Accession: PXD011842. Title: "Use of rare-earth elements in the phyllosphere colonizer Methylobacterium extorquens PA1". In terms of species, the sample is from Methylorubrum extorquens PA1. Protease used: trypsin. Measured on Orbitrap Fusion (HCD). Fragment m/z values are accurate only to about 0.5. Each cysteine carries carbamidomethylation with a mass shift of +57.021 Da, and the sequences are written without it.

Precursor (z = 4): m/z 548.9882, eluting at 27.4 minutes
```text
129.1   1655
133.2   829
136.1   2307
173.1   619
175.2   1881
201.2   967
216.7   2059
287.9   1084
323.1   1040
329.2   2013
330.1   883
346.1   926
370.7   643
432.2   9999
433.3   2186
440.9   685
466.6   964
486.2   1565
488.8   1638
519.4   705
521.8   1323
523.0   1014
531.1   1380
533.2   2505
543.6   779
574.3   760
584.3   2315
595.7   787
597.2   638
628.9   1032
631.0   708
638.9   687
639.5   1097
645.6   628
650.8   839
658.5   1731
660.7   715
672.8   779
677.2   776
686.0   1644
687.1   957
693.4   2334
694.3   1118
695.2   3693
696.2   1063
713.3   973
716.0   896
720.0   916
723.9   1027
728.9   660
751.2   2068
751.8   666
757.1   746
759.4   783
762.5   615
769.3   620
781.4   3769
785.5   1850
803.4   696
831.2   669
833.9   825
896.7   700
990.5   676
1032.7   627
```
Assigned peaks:
y3	432.2
y4	533.2
y5	693.4
imm(Y)	136.1
y3 iso1	433.3
b12++	751.2
y3++	216.7
y1	175.2
b10++	658.5
y5 iso1	694.3
b2	201.2
b3-H2O	346.1
y6-H2O	803.4
b13++	831.2
a2	173.1
Best hit: ISYFYKHESCGQCTPCR, probability 0.99
Mods: only the fixed ones; Monoisotopic mass: 2191.9238 Da; Precursor mass error: -0.0 ppm; Bonds covered: 6 of 16; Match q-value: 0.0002; Organism: Methylorubrum extorquens